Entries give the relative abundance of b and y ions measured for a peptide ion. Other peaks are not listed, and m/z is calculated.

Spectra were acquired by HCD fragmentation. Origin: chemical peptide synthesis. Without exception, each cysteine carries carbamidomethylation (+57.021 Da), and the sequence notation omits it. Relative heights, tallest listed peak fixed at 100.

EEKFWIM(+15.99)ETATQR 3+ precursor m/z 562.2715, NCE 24
159.092; 4 = immonium W
175.119; 7 = y1
202.616; 2 = y3++
238.135; 3 = y4++
259.092; 4 = b2
288.659; 6 = y5++
303.178; 9 = y2
353.180; 2 = y6++
387.187; 1 = b3
404.225; 43 = y3
417.213; 2 = b6++
426.698; 57 = y7++
475.262; 73 = y4
483.240; 19 = y8++
490.731; 6 = b7++
534.256; 5 = b4
555.252; 3 = b8++
576.310; 69 = y5
605.776; 2 = b9++
641.295; 2 = b10++
649.814; 2 = y10++
705.353; 100 = y6
713.861; 28 = y11++
720.335; 12 = b5
778.382; 5 = y12++
833.419; 13 = b6
852.388; 50 = y7
965.472; 2 = y8
980.455; 2 = b7
1109.497; 2 = b8

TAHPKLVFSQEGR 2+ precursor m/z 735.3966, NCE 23
175.119; 4 = y1
232.140; 7 = y2
310.151; 95 = b3
535.299; 3 = b5
576.274; 5 = y5
580.825; 26 = y10++
649.354; 84 = y11++
684.873; 4 = y12++
723.342; 11 = y6
747.451; 5 = b7
822.410; 9 = y7
935.495; 9 = y8
1063.589; 7 = y9
1160.642; 100 = y10
1238.653; 4 = b11

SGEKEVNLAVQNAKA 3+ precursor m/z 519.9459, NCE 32
145.061; 6 = b2
218.150; 14 = y2
266.148; 3 = y5++
274.103; 3 = b3
289.187; 10 = y3
315.682; 9 = y6++
351.201; 1 = y7++
372.680; 29 = b7++
402.198; 6 = b4
403.230; 26 = y4
407.743; 1 = y8++
429.222; 14 = b8++
464.740; 3 = b9++
514.275; 28 = b10++
630.357; 86 = y6
670.844; 1 = b13++
701.394; 49 = y7
707.388; 1 = y13++
735.899; 1 = y14++
744.352; 100 = b7
814.478; 8 = y8
857.436; 26 = b8
928.473; 15 = b9
1027.542; 2 = b10

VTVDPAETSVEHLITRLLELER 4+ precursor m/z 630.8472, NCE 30
175.119; 6 = y1
201.123; 44 = b2
415.219; 7 = b4
571.848; 3 = y9++
670.372; 5 = y17+++
696.920; 5 = y11++
702.723; 100 = y18+++
741.066; 30 = y19+++
761.441; 5 = y12++
774.088; 7 = y20+++
810.975; 7 = y13++
854.491; 11 = y14++
905.015; 25 = y15++
969.536; 18 = y16++
1005.055; 13 = y17++
1053.581; 17 = y18++
1111.095; 5 = y19++

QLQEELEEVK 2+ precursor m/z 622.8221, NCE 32
147.113; 59 = y1
242.150; 42 = b2
246.181; 69 = y2
309.179; 1 = y5++
370.208; 10 = b3
375.224; 31 = y3
499.251; 2 = b4
502.251; 5 = y8++
504.266; 51 = y4
558.793; 1 = y9++
617.350; 61 = y5
628.294; 3 = b5
746.393; 60 = y6
870.420; 2 = b7
875.436; 100 = y7
999.463; 1 = b8
1003.494; 72 = y8
1098.531; 2 = b9
1116.578; 11 = y9

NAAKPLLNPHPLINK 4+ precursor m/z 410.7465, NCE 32
147.113; 32 = y1
186.087; 10 = b2
257.124; 2 = b3
261.156; 33 = y2
292.692; 22 = y5++
361.221; 56 = y6++
374.240; 21 = y3
409.748; 43 = y7++
419.256; 12 = y11+++
461.954; 5 = y12+++
466.769; 18 = y8++
487.324; 11 = y4
509.312; 4 = y14+++
523.311; 10 = y9++
528.801; 2 = b10++
577.327; 3 = b11++
579.853; 5 = y10++
584.377; 100 = y5
595.356; 2 = b6
628.380; 38 = y11++
721.436; 12 = y6
818.488; 25 = y7
932.531; 5 = y8
1045.615; 7 = y9

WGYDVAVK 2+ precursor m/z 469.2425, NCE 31
147.113; 48 = y1
244.108; 9 = b2
246.181; 30 = y2
317.218; 34 = y3
416.287; 34 = y4
531.314; 26 = y5
694.377; 25 = y6
751.398; 100 = y7

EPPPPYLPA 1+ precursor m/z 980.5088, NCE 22
187.108; 1 = y2
324.155; 2 = b3
421.208; 2 = b4
560.308; 2 = y5
657.361; 7 = y6
681.324; 3 = b6
754.413; 100 = y7
794.408; 42 = b7
851.466; 6 = y8
891.461; 2 = b8

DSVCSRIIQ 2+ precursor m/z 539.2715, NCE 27
147.076; 58 = y1
203.066; 15 = b2
260.160; 21 = y2
302.135; 6 = b3
353.153; 7 = b6++
373.245; 2 = y3
388.708; 11 = y6++
409.695; 5 = b7++
438.242; 25 = y7++
462.165; 3 = b4
466.237; 3 = b8++
481.758; 1 = y8++
529.346; 6 = y4
616.378; 36 = y5
705.298; 11 = b6
776.408; 100 = y6
818.383; 34 = b7
875.477; 17 = y7
931.467; 54 = b8
962.509; 1 = y8

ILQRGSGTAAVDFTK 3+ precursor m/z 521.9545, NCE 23
147.113; 2 = y1
227.175; 18 = b2
248.160; 2 = y2
256.171; 1 = b4++
305.166; 3 = y5++
328.198; 1 = b6++
340.684; 5 = y6++
355.234; 1 = b3
356.709; 1 = b7++
376.203; 7 = y7++
395.229; 4 = y3
407.233; 8 = b8++
426.727; 3 = y8++
442.751; 12 = b9++
478.270; 9 = b10++
498.753; 1 = y10++
510.256; 17 = y4
511.335; 1 = b4
527.804; 2 = b11++
568.357; 1 = b5
585.317; 2 = b12++
605.315; 5 = y12++
609.324; 25 = y5
655.389; 2 = b6
669.344; 100 = y13++
680.361; 30 = y6
709.375; 1 = b14++
712.410; 5 = b7
725.886; 46 = y14++
751.398; 16 = y7
813.458; 8 = b8
852.446; 1 = y8
884.495; 5 = b9
909.468; 2 = y9
955.532; 3 = b10
1053.521; 1 = y11